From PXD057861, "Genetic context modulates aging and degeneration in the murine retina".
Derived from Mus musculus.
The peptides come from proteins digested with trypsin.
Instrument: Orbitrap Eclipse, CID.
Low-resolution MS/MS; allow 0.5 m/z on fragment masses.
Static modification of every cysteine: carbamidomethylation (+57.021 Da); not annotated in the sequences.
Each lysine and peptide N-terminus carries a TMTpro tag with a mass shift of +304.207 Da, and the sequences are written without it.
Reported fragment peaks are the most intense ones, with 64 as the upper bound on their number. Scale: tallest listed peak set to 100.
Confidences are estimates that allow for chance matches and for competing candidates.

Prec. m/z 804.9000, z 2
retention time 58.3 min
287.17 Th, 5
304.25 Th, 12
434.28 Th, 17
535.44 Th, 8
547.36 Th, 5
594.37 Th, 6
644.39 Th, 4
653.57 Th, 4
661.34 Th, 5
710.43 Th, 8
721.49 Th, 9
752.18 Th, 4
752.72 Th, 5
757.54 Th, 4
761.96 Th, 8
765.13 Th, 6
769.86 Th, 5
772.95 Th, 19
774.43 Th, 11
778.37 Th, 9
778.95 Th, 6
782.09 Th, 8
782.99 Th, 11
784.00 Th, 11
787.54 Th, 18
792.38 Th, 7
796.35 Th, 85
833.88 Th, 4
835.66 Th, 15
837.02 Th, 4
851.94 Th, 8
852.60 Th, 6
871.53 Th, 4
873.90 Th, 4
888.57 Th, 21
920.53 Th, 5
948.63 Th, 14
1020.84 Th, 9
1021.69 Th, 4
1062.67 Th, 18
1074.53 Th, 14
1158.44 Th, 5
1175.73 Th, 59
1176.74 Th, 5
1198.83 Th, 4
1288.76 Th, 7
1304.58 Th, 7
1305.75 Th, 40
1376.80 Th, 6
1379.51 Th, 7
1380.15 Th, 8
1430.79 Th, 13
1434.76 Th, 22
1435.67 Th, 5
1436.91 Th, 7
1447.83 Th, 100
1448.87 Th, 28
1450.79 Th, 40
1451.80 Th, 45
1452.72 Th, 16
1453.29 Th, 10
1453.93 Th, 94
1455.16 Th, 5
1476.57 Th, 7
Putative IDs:
* ETWNLNNEER: 99%
Modifications: only the fixed ones; Chemical formula: C62[13C]7H106N18[15N]2O24; Source protein: Aryl-hydrocarbon-interacting protein-like 1 (Aipl1, Q924K1); Protein's organism: Mus musculus; Measured neutral mass: 1607.785 Da
Peak labels: {"796.35": "precursor-H2O 2+", "1175.73": "y9", "1305.75": "b8", "1434.76": "b9", "888.57": "y7", "1062.67": "b6", "434.28": "b1", "835.66": "b4", "948.63": "b5", "1074.53": "y8", "304.25": "y2", "774.43": "y6", "721.49": "b3", "535.44": "b2", "1288.76": "b8-NH3", "1435.67": "b9 13C", "661.34": "y5", "1176.74": "b7", "920.53": "a5", "287.17": "y2-NH3", "547.36": "y4", "871.53": "y7-NH3", "757.54": "y6-NH3", "644.39": "y5-NH3"}